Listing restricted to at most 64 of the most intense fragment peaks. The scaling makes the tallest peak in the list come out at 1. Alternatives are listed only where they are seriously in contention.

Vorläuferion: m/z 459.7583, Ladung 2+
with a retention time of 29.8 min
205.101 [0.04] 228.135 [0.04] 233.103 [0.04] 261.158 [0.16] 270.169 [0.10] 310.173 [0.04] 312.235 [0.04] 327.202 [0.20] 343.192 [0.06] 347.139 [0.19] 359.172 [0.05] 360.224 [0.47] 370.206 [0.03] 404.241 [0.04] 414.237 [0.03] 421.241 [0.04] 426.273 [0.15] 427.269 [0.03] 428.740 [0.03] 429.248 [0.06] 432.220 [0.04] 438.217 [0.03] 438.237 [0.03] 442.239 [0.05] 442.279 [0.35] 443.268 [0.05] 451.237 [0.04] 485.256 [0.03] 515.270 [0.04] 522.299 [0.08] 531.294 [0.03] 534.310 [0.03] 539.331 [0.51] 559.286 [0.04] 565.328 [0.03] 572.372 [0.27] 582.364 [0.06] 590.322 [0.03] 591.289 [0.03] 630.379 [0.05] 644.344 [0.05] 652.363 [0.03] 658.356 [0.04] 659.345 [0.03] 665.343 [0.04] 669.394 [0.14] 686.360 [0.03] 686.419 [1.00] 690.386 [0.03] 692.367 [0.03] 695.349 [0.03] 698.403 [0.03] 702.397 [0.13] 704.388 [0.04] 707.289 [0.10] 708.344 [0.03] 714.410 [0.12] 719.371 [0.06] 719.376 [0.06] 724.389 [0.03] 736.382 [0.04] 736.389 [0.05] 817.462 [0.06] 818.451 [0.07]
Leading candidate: TMNIVVNK (high)
PTMs: none; Matched intensity: 50%; Bond coverage: 5 of 7
Fragment annotation: 261.158: y2, 360.224: y3, 572.372: y5, 686.419: y6, 817.462: y7, 347.139: b3, 559.286: b5, 658.356: b6, 343.192: y3-NH3, 669.394: y6-NH3, 205.101: a2, 531.294: a5, 451.237: prec-NH3++, 228.135: internal NI, 327.202: internal NIV, 359.172: internal MNI, 426.273: internal NIVV

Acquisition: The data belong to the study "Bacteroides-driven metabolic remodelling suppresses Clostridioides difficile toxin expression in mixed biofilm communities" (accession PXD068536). Sampled organism(s): Phocaeicola dorei CL02T00C15. The sample: strain: CL02T00C15; medium: SAB+ broth. The peptides result from digestion with trypsin. The peptides were measured on timsTOF Pro.